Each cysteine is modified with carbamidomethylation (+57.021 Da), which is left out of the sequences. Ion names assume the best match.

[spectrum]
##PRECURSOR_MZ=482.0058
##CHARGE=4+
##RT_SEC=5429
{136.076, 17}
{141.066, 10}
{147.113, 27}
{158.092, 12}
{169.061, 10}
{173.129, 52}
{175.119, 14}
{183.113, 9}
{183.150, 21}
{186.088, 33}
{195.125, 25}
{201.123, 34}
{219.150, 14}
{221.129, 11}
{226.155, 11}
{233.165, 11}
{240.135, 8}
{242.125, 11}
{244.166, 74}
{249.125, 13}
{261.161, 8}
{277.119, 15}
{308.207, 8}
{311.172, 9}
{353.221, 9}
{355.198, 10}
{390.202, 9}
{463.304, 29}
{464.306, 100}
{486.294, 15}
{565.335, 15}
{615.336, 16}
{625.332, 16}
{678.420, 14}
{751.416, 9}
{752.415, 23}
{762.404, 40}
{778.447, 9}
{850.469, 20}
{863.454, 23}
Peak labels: y1 +K at 147.113 | a2 at 219.150
Peptide call: FVQPM(ox)IQISHEITTHK
Posterior probability: 60%
Neutral mass: 1923.994 Da

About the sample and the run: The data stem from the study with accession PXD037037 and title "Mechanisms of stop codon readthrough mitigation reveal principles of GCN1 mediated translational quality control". Species in the dataset: Caenorhabditis elegans and Homo sapiens. For digestion, trypsin was used. Acquisition: HCD on Q Exactive HF.